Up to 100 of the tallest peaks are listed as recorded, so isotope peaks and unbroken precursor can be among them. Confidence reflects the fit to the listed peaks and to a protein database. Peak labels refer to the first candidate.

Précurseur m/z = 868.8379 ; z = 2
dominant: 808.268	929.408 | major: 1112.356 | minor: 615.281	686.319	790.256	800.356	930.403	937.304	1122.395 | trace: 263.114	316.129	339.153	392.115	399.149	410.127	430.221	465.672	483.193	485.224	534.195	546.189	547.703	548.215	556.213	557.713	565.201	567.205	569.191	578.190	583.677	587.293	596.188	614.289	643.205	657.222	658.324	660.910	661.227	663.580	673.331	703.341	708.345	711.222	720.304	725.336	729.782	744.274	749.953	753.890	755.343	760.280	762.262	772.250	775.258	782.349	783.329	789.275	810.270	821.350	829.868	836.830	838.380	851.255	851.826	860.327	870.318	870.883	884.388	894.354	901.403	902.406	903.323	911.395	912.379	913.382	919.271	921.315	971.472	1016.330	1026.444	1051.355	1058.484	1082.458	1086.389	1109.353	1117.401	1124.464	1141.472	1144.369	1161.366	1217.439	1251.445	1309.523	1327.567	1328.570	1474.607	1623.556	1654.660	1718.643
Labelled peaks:
316.129	b2
392.115	y3-H2O
410.127	y3
546.189	int(PDGEM[Oxidation])
578.190	y5-H2O
596.188	y5
615.281	b5
658.324	a6
686.319	b6
711.222	y6
744.274	y7-CH4SO
782.349	b7-H2O
783.329	b7-NH3
790.256	y7-H2O
800.356	b7
808.268	y7
860.327	precursor-NH3++
911.395	b8-H2O
912.379	b8-NH3
913.382	b8-NH3 M+1
929.408	b8
930.403	b8 M+1
937.304	y8
1026.444	b9
1051.355	y9
1122.395	y10
1124.464	b10-NH3
1141.472	b10
1251.445	y11
1309.523	b12-H2O
1327.567	b12
1328.570	b12 M+1
1474.607	b13
Peptide call: WELGEANEPDGEM[Oxidation]DE (prob. 99%)
Calculated monoisotopic mass: 1735.6519 Da
Precursor error: +5.4 ppm
Cleavages seen: 10 of 14
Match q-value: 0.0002
Neutral mass: 1735.661 Da

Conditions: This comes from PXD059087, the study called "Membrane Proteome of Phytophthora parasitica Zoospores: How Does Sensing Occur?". The material is from Phytophthora nicotianae. Conditions of this sample: material: zoospore flagella membrane fraction; time: zoospore stage; medium: V8 liquid medium, then 2% water agar for 7 days, zoospores released in water; extract: membrane-enriched (Mem-PER), SDS-PAGE gel band in-gel tryptic digest. The digest was prepared with trypsin. The instrument used was timsTOF Pro.